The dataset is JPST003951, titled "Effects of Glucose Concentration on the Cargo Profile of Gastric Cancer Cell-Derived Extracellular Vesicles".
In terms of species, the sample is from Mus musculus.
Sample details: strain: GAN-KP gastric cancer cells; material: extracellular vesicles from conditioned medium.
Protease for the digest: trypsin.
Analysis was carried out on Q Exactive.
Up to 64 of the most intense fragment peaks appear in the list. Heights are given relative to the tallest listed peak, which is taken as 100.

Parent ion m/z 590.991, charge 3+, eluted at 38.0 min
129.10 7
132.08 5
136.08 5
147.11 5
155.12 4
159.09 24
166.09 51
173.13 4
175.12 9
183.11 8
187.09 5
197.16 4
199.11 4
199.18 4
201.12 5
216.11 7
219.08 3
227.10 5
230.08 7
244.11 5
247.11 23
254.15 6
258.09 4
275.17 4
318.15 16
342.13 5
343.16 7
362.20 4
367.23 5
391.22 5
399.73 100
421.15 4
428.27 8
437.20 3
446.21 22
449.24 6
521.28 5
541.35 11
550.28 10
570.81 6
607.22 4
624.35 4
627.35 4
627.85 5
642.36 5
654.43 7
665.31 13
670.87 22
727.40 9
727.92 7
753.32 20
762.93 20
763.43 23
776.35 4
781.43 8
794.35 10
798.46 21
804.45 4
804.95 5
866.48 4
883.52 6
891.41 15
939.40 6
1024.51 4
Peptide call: VM(ox)ALSLVGADPEQLRR 99%
Modified residues: oxidation on M2 | Formula: C75H131N23O24S | Calculated monoisotopic mass: 1769.9458 Da | Explained intensity: 48% | Cleavages seen: 8 of 15 | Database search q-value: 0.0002 | Protein: Collagen alpha-1(VII) chain (Col7a1, Q63870) | Neutral mass: 1769.951 Da | Order not shown by the fragments: V1-M2, G8-D10, P11-R15
Peaks accounted for: 399.73 [y6++]; 247.11 [b2+]; 763.43 [y14++ isotope]; 670.87 [y12++]; 798.46 [y6+]; 762.93 [y14++]; 318.15 [b3+]; 175.12 [y1+]; 727.40 [y13++]; 183.11 [b2-CH4SO+]; 781.43 [y6-NH3+]; 343.16 [VGAD internal]; 254.15 [b3-CH4SO+]; 570.81 [y10++]; 367.23 [b4-CH4SO+]; 627.85 [y11++ isotope]; 391.22 [y6-NH3++]; 342.13 [DPE internal]; 521.28 [y9++]; 1024.51 [y9-NH3+]; 627.35 [y11++]; 624.35 [PEQLR internal]